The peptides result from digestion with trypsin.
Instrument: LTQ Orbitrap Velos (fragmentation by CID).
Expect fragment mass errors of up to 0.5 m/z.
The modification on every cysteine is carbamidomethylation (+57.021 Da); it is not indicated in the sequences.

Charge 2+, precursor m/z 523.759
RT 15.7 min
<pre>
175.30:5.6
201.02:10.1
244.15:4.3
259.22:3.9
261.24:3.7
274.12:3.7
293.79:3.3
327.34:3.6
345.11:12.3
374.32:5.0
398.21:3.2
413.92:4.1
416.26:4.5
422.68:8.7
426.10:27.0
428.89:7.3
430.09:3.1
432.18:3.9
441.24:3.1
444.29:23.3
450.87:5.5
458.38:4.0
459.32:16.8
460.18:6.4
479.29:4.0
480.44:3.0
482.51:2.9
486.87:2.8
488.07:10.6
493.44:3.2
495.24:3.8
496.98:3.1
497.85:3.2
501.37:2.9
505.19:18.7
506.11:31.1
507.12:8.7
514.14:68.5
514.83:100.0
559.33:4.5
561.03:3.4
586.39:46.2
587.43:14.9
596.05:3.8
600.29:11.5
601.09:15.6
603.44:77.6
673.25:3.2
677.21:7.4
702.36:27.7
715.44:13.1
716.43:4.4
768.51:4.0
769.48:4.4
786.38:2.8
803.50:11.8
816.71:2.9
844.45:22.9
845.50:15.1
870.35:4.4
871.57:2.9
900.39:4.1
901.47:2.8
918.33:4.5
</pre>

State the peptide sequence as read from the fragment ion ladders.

For the precursor at m/z 523.759 in charge state 2+, the neutral mass is 1045.503 Da.

With water plus a proton (19.018) as the starting point, the y ladder from the C-terminus reads:
y2 261.24: +242.22 = a gap, perhaps E + L/I, or K/Q + N
y3 374.32: +113.08 = L/I
y5 603.44: +229.12 = a gap, perhaps D + N, or K/Q + T
y6 702.36: +98.92 = V
y7 803.50: +101.14 = T
y8 918.33: +114.83 = D
The gap from the last y ion to the whole peptide (MH+) is 128.18, which corresponds to a gap, perhaps K/Q, or A + G

Here is the b series, read from the N-terminus and starting from a proton (1.007):
b(n) 345.11: +344.10 = a gap of unknown composition
b(n) 444.29: +99.18 = V
b(n) 559.33: +115.04 = D
b(n) 673.25: +113.92 = N
From: last b ion; to: whole peptide (MH+ - H2O); difference: 355.25 = a gap of unknown composition

That gives [128.18 Da]DTVDNL[242.22 Da]; these steps do not settle the rest. I and L are not distinguished.

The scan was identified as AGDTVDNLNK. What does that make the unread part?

128.18: AG, 128.059 by calculation
242.22: NK, 242.138 by calculation
The peptide's calculated mass is 1045.504 Da.

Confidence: almost certain, 99%
Ions assigned: 261.24 y2 | 345.11 b4 | 374.32 y3 | 426.10 b5-H2O | 444.29 b5 | 488.07 y4 or y9++ | 514.83 parent-H2O++ | 559.33 b6 | 586.39 y5-NH3 | 587.43 y5-NH3 13C | 603.44 y5 | 673.25 b7 | 702.36 y6 | 768.51 b8-H2O | 769.48 b8-NH3 | 803.50 y7 | 918.33 y8